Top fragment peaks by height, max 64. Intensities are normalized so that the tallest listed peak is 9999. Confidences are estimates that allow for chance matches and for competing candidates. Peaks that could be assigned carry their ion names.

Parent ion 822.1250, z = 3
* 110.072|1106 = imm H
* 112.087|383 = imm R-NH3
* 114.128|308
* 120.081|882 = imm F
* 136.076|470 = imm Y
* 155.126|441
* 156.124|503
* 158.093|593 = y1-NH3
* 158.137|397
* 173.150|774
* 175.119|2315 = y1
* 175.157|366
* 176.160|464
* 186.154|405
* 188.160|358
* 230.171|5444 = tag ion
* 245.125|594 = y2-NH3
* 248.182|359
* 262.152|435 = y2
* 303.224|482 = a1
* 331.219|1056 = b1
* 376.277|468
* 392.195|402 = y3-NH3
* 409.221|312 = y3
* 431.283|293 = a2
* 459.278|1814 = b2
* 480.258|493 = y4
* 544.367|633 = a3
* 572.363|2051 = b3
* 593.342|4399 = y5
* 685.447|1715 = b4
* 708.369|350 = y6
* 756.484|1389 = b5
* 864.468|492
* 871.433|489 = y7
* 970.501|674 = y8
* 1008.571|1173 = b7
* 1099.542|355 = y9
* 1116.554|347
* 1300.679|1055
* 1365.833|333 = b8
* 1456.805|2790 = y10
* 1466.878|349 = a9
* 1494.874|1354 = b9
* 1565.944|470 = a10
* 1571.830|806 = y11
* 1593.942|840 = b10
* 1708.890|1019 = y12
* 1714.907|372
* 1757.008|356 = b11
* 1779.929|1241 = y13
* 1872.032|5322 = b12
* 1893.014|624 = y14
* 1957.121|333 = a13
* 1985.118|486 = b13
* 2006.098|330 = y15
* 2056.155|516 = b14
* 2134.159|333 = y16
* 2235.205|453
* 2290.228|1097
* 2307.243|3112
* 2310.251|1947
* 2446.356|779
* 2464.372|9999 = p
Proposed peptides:
#1 (tmt)-TQLIAHDK(tmt)EVYDIAFSR (0.99)
Modifications: a TMT 6/10/11-plex tag on the N-terminus and a TMT 6/10/11-plex tag on K8
Calculated monoisotopic mass: 2463.3528 Da
Backbone bonds with an ion: 16 of 16
Protein: DDB1- and CUL4-associated factor 7 (DCAF7, P61962)
Position in protein: 168-184
Residues whose order the peaks leave open: none

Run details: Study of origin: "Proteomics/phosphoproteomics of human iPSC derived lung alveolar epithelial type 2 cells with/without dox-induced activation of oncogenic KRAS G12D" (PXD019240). The biological source of the sample is Homo sapiens. Conditions of this sample: strain: iPSC line with NKX2-1 GFP and SFTPC tdTomato reporters; material: iPSC-derived alveolar epithelial type 2 cells; genotype: doxycycline-inducible KRAS G12D in AAVS1; extract: whole proteome; tmt mix: doxycycline vs vehicle. The protease used was trypsin. Spectrometer: Q Exactive HF-X. Note that fragments of known charge are reported as if singly charged.